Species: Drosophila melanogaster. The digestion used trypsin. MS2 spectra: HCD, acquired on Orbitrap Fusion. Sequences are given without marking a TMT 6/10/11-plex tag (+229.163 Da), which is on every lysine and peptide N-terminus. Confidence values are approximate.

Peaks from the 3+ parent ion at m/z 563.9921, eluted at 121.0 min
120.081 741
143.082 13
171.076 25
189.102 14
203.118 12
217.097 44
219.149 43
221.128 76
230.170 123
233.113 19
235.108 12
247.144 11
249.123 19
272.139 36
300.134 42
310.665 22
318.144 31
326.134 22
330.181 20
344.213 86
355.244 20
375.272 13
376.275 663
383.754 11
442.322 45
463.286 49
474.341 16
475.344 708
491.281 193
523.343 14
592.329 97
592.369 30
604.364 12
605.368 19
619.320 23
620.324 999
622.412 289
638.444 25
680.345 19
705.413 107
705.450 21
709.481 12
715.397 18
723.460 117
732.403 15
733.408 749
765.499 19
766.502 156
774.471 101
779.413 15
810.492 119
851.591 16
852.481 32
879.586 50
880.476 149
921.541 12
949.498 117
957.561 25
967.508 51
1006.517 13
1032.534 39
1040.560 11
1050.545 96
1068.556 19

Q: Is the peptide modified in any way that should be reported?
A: No, none to report.

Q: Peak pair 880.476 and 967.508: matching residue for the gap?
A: The gap equals 87.032 and corresponds to serine (S), which has a residue mass of 87.032.

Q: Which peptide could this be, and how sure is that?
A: NFEIFSTFVK (prob. 99%)

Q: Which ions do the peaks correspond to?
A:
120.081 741 imm. F
143.082 13 ?
171.076 25 ?
189.102 14 ?
203.118 12 ?
217.097 44 int FS-H2O
219.149 43 int FV-CO
221.128 76 int TF-CO
230.170 123 tag ion
233.113 19 ?
235.108 12 int FS
247.144 11 int FV
249.123 19 int TF
272.139 36 ?
300.134 42 ?
310.665 22 ?
318.144 31 ?
326.134 22 ?
330.181 20 ?
344.213 86 b1
355.244 20 ?
375.272 13 ?
376.275 663 y1
383.754 11 ?
442.322 45 ?
463.286 49 a2
474.341 16 ?
475.344 708 y2
491.281 193 b2
523.343 14 ?
592.329 97 a3
592.369 30 ?
604.364 12 ?
605.368 19 ?
619.320 23 ?
620.324 999 b3
622.412 289 y3
638.444 25 ?
680.345 19 ?
705.413 107 a4
705.450 21 y4-H2O
709.481 12 ?
715.397 18 b4-H2O
723.460 117 y4
732.403 15 ?
733.408 749 b4
765.499 19 ?
766.502 156 ?
774.471 101 ?
779.413 15 ?
810.492 119 y5
851.591 16 ?
852.481 32 a5
879.586 50 ?
880.476 149 b5
921.541 12 ?
949.498 117 b6-H2O
957.561 25 y6
967.508 51 b6
1006.517 13 ?
1032.534 39 ?
1040.560 11 a7
1050.545 96 b7-H2O
1068.556 19 b7

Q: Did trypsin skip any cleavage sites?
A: None present.